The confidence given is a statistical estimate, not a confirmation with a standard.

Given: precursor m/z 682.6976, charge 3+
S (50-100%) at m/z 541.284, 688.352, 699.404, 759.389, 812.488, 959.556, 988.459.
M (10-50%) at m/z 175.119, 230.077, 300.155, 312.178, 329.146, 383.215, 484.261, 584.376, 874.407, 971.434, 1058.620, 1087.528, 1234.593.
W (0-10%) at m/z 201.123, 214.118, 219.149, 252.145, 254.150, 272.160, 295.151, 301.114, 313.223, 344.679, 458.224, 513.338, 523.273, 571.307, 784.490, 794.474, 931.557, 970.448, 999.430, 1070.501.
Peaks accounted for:
- y1, 175.119
- y2, 312.178
- y3, 383.215
- y4, 484.261
- y5, 541.284
- y6, 688.352
- y6²⁺, 344.679
- y7, 759.389
- y9, 988.459
- y10, 1087.528
- y11, 1234.593
- b3, 313.223
- b5, 513.338
- b6, 584.376
- b7, 699.404
- b8, 812.488
- b9, 959.556
- b10, 1058.620
- y2-NH3, 295.151
- y5-H2O, 523.273
- y9-H2O, 970.448
- y9-NH3, 971.434
- y10-NH3, 1070.501
- b8-H2O, 794.474
- a8, 784.490
- a9, 931.557
- int. SL, 201.123
- int. VN, 214.118
- int. ND, 230.077
- int. LAS-H2O, 254.150
- int. LAS, 272.160
- int. LAD, 300.155
- int. NDA, 301.114
- int. VND, 329.146
Peptide candidates:
1. KLASLADLFVNDAFGTAHR (confidence 99%)
Modified residues: none
Molecular formula: C92H144N26O27
Calculated monoisotopic mass: 2045.0694 Da
Precursor mass error: +0.8 ppm
Share of listed intensity explained: 91%
Backbone bonds with an ion: 14 of 18
Protein's organism: Cajanus cajan
Measured neutral mass: 2045.071 Da
Residues whose order the peaks leave open: K1-A3, S4-L5, N11-D12

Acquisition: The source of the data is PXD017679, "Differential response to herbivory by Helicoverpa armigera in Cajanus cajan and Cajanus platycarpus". Species: Cajanus cajan. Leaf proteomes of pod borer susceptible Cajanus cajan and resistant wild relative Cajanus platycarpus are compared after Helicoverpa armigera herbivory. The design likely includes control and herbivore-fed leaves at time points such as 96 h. Conditions of this sample: material: leaf. Digest: trypsin. Recorded on Q Exactive HF.